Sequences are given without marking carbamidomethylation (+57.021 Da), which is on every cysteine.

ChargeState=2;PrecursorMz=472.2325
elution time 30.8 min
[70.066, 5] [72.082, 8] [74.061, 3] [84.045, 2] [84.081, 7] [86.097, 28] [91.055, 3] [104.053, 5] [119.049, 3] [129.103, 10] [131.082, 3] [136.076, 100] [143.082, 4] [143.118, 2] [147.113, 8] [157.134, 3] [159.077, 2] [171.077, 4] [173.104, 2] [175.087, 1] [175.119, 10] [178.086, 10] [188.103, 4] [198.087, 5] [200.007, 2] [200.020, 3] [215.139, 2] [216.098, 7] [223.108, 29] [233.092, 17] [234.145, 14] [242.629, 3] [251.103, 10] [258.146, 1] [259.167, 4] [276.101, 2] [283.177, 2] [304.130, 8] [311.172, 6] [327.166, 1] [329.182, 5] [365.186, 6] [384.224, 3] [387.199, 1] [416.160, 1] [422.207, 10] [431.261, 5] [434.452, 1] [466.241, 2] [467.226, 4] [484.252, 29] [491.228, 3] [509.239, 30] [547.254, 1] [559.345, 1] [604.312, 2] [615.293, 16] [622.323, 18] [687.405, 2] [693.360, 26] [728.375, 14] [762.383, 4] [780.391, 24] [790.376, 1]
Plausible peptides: {"YSALSGMSK": 0.99}
Modified residues: none; Error: +2.5 ppm; Matched intensity: 66%; Cleavages seen: 8 of 8; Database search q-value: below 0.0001; From protein: Uncharacterized protein (FUT82_14265, A0A0B7GWS4); Protein positions: 186-194; Measured neutral mass: 942.450 Da; Order taken from the database: none
Fragment ions:
Y immonium 136.08
y5 509.24
a2 223.11
L/I immonium 86.10
y7 693.36
y8 780.39
y6 622.32
b2-H2O 233.09
y2 234.15
y4 422.21
b2 251.10
y1-H2O 129.10
b3-H2O 304.13
y1 147.11
K-NH3 immonium 84.08
y3 365.19
M immonium 104.05
y8-H2O 762.38
int SA-CO 131.08
y5-H2O 491.23
int SGM 276.10
int SA 159.08
y6-H2O 604.31
int LSG 258.15
Likely also present: NTLMPPDR, charge 2, m/z 472.24; its peaks: y1 175.12, b2 216.10, b3 329.18, y3 387.20, y4 484.25, y5 615.29, y6 728.38

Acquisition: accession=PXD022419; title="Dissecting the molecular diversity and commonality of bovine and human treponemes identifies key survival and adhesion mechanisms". Recorded for this sample: organism: Treponema phagedenis; material: cell pellet. The protease here was trypsin. Data acquired on Q Exactive.